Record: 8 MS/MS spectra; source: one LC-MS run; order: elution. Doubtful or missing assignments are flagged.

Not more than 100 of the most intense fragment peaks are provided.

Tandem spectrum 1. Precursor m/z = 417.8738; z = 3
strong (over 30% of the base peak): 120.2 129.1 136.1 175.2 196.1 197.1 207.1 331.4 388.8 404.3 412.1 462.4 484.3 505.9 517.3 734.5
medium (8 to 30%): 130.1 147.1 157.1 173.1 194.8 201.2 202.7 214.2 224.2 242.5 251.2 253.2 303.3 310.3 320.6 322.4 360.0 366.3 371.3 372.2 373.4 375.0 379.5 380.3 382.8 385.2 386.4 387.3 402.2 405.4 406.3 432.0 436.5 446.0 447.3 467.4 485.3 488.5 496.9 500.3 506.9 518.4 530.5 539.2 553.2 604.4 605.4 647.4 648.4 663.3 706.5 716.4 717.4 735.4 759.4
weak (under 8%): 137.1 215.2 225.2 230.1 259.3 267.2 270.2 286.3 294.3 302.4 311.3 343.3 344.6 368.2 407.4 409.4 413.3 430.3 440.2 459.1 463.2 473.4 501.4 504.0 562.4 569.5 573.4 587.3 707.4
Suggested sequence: QISFN(deam)GSEGRR - 60%; else QISFNGSEGR(cit)R - 30%
The fragments leave the site open.
From protein: Chromodomain-helicase-DNA-binding protein 1 (CHD1, O14646); Position in protein: 1079-1089; Observed mass: 1250.600 Da
Fragment assignments (best match):
175.2 → y1
517.3 → y4
604.4 → y5
388.8 → y7^2
462.4 → y8^2
505.9 → y9^2
562.4 → y10^2
368.2 → b7^2
539.2 → b10^2
224.2 → b2-18
214.2 → a2
331.4 → y2 or y6^2
412.1 → precursor-18^3
120.2 → imm(F)
518.4 → y4+i
605.4 → y5+i

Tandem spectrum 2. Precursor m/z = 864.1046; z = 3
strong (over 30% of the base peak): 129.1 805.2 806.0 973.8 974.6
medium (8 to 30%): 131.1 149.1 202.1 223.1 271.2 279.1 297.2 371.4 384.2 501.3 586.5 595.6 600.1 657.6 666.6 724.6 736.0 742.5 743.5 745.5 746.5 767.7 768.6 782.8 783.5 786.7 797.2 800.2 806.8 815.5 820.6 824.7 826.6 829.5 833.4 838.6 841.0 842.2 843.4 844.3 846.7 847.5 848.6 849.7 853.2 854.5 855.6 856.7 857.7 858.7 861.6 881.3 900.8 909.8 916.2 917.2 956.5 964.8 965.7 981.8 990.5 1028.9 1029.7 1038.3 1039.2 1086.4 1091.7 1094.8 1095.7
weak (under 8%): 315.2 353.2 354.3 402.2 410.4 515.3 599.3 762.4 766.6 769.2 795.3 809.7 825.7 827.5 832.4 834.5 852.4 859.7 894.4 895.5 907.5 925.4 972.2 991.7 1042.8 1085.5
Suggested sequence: NSSLLEPQKSGNNETFTPNRVEK with an M+1 precursor - 90%
Theoretical neutral mass: 2588.2831 Da; From protein: Mis18-binding protein 1 (MIS18BP1, Q6P0N0); Position in protein: 133-155; Observed mass: 2589.292 Da (M+1 peak)
Fragment assignments:
742.5 → y6
843.4 → y7
990.5 → y8
1091.7 → y9
973.8 → y17^2
1038.3 → y18^2
1094.8 → y19^2
202.1 → b2
402.2 → b4
515.3 → b5
129.1 → y1-18
1085.5 → y19-18^2
271.2 → b3-18
384.2 → b4-18
743.5 → y6+i

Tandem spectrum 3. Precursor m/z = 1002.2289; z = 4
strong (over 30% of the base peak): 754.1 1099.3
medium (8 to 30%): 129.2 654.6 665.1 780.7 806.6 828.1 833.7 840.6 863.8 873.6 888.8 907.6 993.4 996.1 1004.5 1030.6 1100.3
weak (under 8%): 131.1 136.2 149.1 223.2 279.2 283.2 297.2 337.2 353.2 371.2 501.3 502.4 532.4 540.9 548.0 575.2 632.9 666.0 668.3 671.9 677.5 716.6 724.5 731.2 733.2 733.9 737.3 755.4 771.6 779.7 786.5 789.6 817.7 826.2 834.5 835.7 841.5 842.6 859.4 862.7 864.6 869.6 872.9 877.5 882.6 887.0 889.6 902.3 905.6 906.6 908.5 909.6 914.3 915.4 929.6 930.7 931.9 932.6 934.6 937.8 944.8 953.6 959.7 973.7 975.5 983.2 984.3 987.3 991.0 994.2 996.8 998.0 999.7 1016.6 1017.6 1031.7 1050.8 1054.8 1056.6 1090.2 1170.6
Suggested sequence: unknown
Observed mass: 4004.886 Da

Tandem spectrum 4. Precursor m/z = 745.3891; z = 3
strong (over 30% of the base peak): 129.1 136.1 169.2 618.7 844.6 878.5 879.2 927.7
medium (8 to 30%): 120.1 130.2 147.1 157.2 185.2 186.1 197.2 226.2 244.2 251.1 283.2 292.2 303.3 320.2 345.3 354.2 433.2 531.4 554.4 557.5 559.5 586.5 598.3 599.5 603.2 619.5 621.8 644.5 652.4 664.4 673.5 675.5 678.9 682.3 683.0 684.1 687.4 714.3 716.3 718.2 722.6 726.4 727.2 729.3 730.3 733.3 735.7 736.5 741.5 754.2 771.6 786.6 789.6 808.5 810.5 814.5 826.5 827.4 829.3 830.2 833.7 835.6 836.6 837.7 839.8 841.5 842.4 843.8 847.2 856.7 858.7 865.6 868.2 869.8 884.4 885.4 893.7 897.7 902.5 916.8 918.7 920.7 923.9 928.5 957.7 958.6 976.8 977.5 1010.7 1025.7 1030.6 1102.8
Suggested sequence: LAPVPSPEPQKPAPVS(ph)PESVK - 70%; else LAPVPS(ph)PEPQKPAPVSPESVK - 15%
The fragments leave the site open.
From protein: Chromosome alignment-maintaining phosphoprotein 1 (CHAMP1, Q96JM3); Position in protein: 199-219; Observed mass: 2233.145 Da
Fragment assignments (best match):
147.1 → y1
559.5 → y5
726.4 → y6
722.6 → y13^2
835.6 → y15^2
879.2 → y16^2
927.7 → y17^2
618.7 → y17^3
1025.7 → y19^2
185.2 → b2
129.1 → y1-18
789.6 → b16-98^2
902.5 → b18-98^2
157.2 → a2

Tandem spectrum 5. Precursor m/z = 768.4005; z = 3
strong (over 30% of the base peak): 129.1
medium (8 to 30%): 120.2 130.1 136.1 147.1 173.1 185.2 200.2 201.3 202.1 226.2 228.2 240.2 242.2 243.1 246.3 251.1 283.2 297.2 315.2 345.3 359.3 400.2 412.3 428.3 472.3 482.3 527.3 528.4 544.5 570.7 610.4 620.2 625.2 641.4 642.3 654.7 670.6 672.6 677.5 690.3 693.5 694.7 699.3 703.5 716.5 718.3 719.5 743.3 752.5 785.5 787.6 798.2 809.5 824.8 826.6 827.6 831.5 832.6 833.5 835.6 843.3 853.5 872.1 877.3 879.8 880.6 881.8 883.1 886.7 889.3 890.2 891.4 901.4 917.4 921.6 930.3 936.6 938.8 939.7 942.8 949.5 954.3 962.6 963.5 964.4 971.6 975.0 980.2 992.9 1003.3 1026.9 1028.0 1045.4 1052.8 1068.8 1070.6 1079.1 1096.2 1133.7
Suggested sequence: LSNIVLKEN(deam)GTGNMDEDLLVK - 85%; else LSNIVLKENGTGN(deam)MDEDLLVK - 5%
The fragments leave the site open.
Theoretical neutral mass: 2302.1726 Da; Mass error: +3.1 ppm; From protein: Condensin-2 complex subunit D3 (NCAPD3, P42695); Position in protein: 835-855; Observed mass: 2302.180 Da
Fragment assignments (best match):
147.1 → y1
246.3 → y2
359.3 → y3
472.3 → y4
716.5 → y6
831.5 → y7
962.6 → y8
1133.7 → y10
832.6 → y15^2
889.3 → y16^2
938.8 → y17^2
315.2 → b3
428.3 → b4
527.3 → b5
1079.1 → b20^2
129.1 → y1-18
297.2 → b3-18

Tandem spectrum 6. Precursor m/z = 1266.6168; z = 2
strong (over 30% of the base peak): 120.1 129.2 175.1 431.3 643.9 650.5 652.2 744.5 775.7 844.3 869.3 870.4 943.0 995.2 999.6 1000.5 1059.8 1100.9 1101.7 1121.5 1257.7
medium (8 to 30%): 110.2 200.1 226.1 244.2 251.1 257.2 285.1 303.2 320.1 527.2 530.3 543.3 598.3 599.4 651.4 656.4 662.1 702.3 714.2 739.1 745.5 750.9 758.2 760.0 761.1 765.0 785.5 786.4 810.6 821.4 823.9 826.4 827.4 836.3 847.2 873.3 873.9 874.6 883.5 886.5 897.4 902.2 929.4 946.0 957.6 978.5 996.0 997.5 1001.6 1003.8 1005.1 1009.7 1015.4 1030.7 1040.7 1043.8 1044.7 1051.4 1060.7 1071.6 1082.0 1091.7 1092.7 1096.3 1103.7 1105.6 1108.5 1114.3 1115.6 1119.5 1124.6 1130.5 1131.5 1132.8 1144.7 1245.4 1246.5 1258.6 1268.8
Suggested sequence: HFEELETIMDREKEALEQQR with an M+1 precursor - 99%
Theoretical neutral mass: 2530.2122 Da; From protein: SWI/SNF complex subunit SMARCC1 (SMARCC1, Q92922); Position in protein: 913-932; Observed mass: 2531.219 Da (M+1 peak)
Fragment assignments:
175.1 → y1
303.2 → y2
431.3 → y3
744.5 → y6
643.9 → y10^2
995.2 → y16^2
1059.8 → y17^2
285.1 → b2
543.3 → b4
656.4 → b5
785.5 → b6
886.5 → b7
999.6 → b8
257.2 → a2
1130.5 → b9 or y9
120.1 → imm(F)
745.5 → y6+i
786.4 → b6+i
1000.5 → b8+i

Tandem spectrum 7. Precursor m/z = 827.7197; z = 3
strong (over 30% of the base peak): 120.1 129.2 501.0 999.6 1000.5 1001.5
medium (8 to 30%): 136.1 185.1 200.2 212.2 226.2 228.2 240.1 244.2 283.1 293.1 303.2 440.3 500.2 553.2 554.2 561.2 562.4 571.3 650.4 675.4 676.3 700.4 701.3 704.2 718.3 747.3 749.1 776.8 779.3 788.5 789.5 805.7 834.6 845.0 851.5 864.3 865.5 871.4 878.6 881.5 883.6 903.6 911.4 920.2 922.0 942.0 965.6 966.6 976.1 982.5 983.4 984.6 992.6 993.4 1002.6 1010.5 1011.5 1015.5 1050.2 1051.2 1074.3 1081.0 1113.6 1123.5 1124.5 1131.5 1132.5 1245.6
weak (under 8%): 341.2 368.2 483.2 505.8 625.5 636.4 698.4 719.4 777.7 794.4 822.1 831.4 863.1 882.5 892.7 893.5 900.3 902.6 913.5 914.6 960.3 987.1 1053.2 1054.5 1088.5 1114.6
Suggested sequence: EQQNAFYEILNMPN(deam)LNEEQR - 55%; else EQQNAFYEILNMPNLN(deam)EEQR - 30%; else something unlisted - 15%
The fragments leave the site open.
From protein: Immunoglobulin G-binding protein A (spa, P38507); Position in protein: 161-180; Observed mass: 2480.137 Da
Fragment assignments (best match):
303.2 → y2
561.2 → y4
675.4 → y5
788.5 → y6
903.6 → y7
1000.5 → y8
501.0 → y8^2
1131.5 → y9
1245.6 → y10
500.2 → b4
571.3 → b5
718.3 → b6
881.5 → b7
1010.5 → b8
1123.5 → b9
1113.6 → y9-18
240.1 → b2-18
368.2 → b3-18
483.2 → b4-17
700.4 → b6-18
822.1 → precursor-18^3
120.1 → imm(F)
136.1 → imm(Y)
676.3 → y5+i
719.4 → b6+i
1001.5 → y8+i
1114.6 → y9-18+i

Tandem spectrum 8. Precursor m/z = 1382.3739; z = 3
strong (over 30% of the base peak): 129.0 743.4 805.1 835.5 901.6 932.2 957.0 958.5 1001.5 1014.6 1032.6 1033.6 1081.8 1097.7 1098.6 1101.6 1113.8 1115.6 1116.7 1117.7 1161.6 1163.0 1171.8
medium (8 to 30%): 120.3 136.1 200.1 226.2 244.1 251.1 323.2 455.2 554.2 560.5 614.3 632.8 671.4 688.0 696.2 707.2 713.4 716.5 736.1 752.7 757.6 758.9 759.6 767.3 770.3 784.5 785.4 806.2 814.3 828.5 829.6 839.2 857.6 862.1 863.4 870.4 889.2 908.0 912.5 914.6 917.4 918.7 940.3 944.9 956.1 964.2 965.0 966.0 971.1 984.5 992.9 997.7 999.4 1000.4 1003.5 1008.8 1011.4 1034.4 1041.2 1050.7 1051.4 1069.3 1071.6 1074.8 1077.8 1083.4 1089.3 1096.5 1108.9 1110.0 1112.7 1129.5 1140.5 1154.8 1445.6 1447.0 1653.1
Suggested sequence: EPVEETTKSPSDVNISAQPALSNFISQLEPEVFNSLVK with an M+1 precursor - 90%
Theoretical neutral mass: 4143.0900 Da; From protein: Protein TASOR (TASOR, Q9UK61); Position in protein: 1185-1222; Observed mass: 4144.100 Da (M+1 peak)
Fragment assignments:
560.5 → y5
1032.6 → y9
1161.6 → y10
1116.7 → y20^2
455.2 → b4
914.6 → b8
1001.5 → b9
757.6 → b14^2
857.6 → b16^2
957.0 → b18^2
1041.2 → b20^2
1097.7 → b21^2
129.0 → y1-18
984.5 → b9-17
120.3 → imm(F)
1033.6 → y9+i

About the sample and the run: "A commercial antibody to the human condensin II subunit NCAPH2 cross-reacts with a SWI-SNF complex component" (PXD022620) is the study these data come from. Organism of origin: Homo sapiens. Experimental condition: extract: on-bead tryptic digest of immunoprecipitate; method: Orbitrap Fusion. The proteins had been digested by trypsin. The experiment used HCD for fragmentation. The fragment scans are low resolution (about ±0.5 m/z).